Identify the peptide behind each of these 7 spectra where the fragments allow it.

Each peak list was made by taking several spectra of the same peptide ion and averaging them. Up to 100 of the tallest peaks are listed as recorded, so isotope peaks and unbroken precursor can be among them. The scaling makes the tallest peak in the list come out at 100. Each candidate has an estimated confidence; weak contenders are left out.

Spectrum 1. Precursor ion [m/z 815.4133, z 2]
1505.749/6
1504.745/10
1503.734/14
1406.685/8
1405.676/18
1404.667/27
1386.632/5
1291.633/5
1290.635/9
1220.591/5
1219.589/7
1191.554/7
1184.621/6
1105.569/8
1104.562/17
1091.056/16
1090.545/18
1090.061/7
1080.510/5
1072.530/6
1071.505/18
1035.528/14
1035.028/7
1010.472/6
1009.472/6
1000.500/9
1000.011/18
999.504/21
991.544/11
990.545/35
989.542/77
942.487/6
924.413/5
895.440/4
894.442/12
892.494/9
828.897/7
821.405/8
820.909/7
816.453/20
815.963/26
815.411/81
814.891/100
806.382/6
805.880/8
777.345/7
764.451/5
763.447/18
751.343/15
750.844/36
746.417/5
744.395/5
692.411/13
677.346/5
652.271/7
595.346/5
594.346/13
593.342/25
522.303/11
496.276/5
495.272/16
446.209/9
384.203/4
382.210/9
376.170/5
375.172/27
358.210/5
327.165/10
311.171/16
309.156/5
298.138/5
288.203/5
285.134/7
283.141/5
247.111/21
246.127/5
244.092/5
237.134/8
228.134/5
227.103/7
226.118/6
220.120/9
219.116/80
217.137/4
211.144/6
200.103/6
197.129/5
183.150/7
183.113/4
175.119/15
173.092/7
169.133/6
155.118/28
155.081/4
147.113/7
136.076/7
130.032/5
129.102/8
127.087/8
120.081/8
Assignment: TALC(cam)IETGEVVYFK
Certainty: probable
Competing matches: -
Backbone bonds with an ion: 4 of 13
Ion assignments: 120.08 is imm(F); 129.10 is y1-H2O; 136.08 is imm(Y); 147.11 is y1; 155.08 is b2-H2O; 173.09 is b2; 446.21 is b4; 815.41 is p^2+; 942.49 is y8; 1184.62 is y10

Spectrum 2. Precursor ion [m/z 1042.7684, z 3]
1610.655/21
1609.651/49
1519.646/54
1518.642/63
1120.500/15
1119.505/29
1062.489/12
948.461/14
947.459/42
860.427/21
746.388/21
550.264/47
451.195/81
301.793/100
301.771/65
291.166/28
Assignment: TSN(deam)MFC(cam)AGYLEGGKDSC(cam)QGDSGGPVVC(cam)SGK
Certainty: probable
Competing matches: -
Backbone bonds with an ion: 9 of 29
Ion assignments: 291.17 is y3; 451.20 is y4; 550.26 is y5; 746.39 is y7; 860.43 is y9; 947.46 is y10; 948.46 is y10 iso1; 1062.49 is y11; 1119.51 is y12; 1120.50 is y12 iso1; 1609.65 is y16; 1610.66 is y16 iso1

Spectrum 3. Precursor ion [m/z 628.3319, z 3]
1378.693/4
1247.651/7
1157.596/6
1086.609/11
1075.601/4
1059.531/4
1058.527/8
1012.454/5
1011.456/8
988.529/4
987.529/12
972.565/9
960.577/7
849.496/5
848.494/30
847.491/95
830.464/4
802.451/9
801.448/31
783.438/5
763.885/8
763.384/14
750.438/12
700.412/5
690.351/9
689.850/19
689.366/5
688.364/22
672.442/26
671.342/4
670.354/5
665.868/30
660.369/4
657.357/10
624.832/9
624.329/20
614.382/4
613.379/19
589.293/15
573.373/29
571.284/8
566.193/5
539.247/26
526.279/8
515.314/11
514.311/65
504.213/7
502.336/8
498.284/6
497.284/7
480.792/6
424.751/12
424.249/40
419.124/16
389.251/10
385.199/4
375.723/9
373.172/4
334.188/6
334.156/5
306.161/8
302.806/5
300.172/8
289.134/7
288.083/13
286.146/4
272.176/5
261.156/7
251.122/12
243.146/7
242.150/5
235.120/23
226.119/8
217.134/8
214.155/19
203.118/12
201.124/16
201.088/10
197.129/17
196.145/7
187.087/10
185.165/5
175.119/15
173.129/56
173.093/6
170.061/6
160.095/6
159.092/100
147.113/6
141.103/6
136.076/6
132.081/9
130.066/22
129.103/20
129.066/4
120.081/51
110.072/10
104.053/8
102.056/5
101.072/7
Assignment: TVAGFHLVGPWEQTVNK
Certainty: probable
Competing matches: -
Backbone bonds with an ion: 5 of 16
Ion assignments: 101.07 is imm(Q); 102.06 is imm(E); 110.07 is imm(H); 120.08 is imm(F); 129.10 is y1-H2O; 147.11 is y1; 159.09 is imm(W); 160.10 is imm(W) iso1; 173.13 is a2; 201.12 is b2; 243.15 is y2-H2O; 261.16 is y2; 497.28 is int FHLV; 1058.53 is y9; 1059.53 is y9 iso1; 1157.60 is y10

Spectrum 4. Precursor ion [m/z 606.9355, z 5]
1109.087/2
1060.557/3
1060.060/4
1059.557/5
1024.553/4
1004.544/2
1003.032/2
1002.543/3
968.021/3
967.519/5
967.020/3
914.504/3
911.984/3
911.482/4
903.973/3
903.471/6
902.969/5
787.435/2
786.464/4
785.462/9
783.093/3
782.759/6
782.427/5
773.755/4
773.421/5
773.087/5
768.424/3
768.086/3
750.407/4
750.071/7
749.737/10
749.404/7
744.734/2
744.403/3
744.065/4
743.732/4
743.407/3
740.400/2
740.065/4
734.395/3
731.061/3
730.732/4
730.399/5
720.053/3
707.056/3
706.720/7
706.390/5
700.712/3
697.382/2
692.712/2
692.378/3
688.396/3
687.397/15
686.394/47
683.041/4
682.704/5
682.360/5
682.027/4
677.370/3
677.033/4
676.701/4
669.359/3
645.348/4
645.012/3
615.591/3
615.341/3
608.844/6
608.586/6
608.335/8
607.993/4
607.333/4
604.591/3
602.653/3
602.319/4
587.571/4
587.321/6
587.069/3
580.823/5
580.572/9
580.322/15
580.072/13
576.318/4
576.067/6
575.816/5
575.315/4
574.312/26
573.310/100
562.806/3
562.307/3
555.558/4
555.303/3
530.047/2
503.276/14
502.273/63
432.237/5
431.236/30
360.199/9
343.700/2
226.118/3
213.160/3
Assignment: STAIGSLALAAGGFSLPFTLRNAAAAVQQAR
Certainty: uncertain
Competing matches: -
Ion assignments: 502.27 is y4; 503.28 is y4 iso1; 692.38 is y20^3+; 692.71 is y20^3+ iso1; 743.41 is y7; 1109.09 is b23^2+

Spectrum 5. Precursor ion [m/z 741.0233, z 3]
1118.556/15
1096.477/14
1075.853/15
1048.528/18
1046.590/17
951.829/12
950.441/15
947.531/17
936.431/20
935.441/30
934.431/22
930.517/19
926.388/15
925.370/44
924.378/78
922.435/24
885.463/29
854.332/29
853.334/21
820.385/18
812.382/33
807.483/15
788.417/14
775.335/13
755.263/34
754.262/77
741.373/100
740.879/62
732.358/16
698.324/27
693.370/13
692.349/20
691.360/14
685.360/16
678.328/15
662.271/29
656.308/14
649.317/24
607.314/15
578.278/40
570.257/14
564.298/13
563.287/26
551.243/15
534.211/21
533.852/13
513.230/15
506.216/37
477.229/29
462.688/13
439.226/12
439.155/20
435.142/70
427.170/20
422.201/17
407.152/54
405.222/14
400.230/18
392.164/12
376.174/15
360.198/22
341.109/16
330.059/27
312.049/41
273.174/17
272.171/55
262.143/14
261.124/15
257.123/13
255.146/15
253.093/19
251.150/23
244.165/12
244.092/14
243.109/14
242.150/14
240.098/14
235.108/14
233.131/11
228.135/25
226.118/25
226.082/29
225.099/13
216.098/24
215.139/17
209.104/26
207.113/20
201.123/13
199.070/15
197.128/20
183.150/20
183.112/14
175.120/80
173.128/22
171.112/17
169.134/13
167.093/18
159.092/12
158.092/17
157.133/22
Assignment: TNQQLAHLTGMDVYATTNDK
Certainty: probable
Competing matches: -
Backbone bonds with an ion: 7 of 19
Ion assignments: 199.07 is b2-NH3; 216.10 is b2; 262.14 is y2; 376.17 is y3; 477.23 is y4; 570.26 is y10-H2O^2+; 578.28 is y5; 649.32 is y6; 812.38 is y7

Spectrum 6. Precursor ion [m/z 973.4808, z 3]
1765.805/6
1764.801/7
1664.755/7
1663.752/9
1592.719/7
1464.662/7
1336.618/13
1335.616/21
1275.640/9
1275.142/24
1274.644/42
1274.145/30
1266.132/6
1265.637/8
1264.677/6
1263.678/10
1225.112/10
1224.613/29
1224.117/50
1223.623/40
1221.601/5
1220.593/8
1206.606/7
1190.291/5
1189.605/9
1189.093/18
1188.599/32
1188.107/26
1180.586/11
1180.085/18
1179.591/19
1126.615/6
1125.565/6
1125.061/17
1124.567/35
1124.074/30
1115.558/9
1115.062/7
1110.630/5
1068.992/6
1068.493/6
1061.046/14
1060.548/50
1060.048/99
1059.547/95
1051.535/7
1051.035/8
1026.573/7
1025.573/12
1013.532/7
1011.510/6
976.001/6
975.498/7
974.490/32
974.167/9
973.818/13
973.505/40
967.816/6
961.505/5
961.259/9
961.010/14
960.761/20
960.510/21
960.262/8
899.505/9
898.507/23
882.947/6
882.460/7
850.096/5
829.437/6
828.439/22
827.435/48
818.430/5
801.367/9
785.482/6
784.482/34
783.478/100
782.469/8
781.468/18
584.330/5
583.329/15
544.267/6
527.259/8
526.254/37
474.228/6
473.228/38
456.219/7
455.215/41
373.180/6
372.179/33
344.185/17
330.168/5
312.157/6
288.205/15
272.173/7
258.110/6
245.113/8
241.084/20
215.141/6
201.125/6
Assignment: (ac)-TDLTAQEPAWQTRDHLDDPVIGELR
Certainty: secure
Competing matches: -
Backbone bonds with an ion: 13 of 24
Ion assignments: 215.14 is int LT; 241.08 is b2-H2O; 258.11 is int QE; 288.21 is y2; 312.16 is int DPV; 330.17 is int DLT; 344.19 is a3; 372.18 is b3; 373.18 is int TRD; 455.22 is b4-H2O; 456.22 is b4-H2O iso1; 473.23 is b4; 474.23 is b4 iso1; 526.25 is b5-H2O; 527.26 is b5-H2O iso1; 544.27 is b5; 783.48 is y7; 784.48 is y7 iso1; 785.48 is y7 iso2; 801.37 is b7; 818.43 is y14^2+; 882.46 is y15^2+; 882.95 is y15^2+ iso1; 898.51 is y8; 899.51 is y8 iso1; 1013.53 is y9; 1051.04 is y18-NH3^2+; 1051.54 is y18-NH3^2+ iso1; 1059.55 is y18^2+; 1060.05 is y18^2+ iso1; 1060.55 is y18^2+ iso2; 1061.05 is y18^2+ iso3; 1068.49 is b18^2+; 1068.99 is b18^2+ iso1; 1115.06 is y19-H2O^2+; 1115.56 is y19-H2O^2+ iso1; 1124.07 is y19^2+; 1124.57 is y19^2+ iso1; 1125.06 is y19^2+ iso2; 1125.57 is y19^2+ iso3; 1126.62 is y10; 1179.59 is y20-NH3^2+; 1180.09 is y20-NH3^2+ iso1; 1180.59 is y20-NH3^2+ iso2; 1188.11 is y20^2+; 1188.60 is y20^2+ iso1; 1189.09 is y20^2+ iso2; 1189.61 is y20^2+ iso3; 1223.62 is y21^2+; 1224.12 is y21^2+ iso1; 1224.61 is y21^2+ iso2; 1225.11 is y21^2+ iso3; 1263.68 is y11; 1264.68 is y11 iso1; 1265.64 is y22-NH3^2+; 1266.13 is y22-NH3^2+ iso1; 1274.15 is y22^2+; 1274.64 is y22^2+ iso1; 1275.14 is y22^2+ iso2; 1275.64 is y22^2+ iso3

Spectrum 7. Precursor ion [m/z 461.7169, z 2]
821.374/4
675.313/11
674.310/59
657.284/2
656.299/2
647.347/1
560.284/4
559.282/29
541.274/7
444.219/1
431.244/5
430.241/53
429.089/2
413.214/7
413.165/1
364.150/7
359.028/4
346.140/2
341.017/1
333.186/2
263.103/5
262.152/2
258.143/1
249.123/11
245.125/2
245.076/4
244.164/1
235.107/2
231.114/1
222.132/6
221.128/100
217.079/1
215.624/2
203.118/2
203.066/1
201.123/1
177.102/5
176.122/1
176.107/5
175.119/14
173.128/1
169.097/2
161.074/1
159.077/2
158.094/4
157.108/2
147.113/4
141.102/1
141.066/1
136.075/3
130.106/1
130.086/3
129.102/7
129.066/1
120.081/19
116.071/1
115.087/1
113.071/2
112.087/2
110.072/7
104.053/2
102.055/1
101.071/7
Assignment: TFDEPASR
Certainty: secure
Competing matches: -
Backbone bonds with an ion: 7 of 7
Ion assignments: 102.06 is imm(E); 112.09 is imm(R-NH3); 120.08 is imm(F); 141.07 is int AS-H2O; 141.10 is int PA-CO; 157.11 is y1-H2O; 158.09 is y1-NH3; 159.08 is int AS; 169.10 is int PA; 175.12 is y1; 176.12 is y1 iso1; 215.62 is y4^2+; 217.08 is int DE-CO; 221.13 is a2; 222.13 is a2 iso1; 231.11 is b2-H2O; 235.11 is int FD-CO; 245.08 is int DE; 245.13 is y2-NH3; 249.12 is b2; 262.15 is y2; 263.10 is int FD; 333.19 is y3; 346.14 is b3-H2O; 364.15 is b3; 413.17 is int DEPA; 413.21 is y4-NH3; 430.24 is y4; 431.24 is y4 iso1; 541.27 is y5-H2O; 559.28 is y5; 560.28 is y5 iso1; 656.30 is y6-H2O; 657.28 is y6-NH3; 674.31 is y6; 675.31 is y6 iso1; 821.37 is y7

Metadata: The sample originates from Escherichia coli. The fragments were produced by HCD.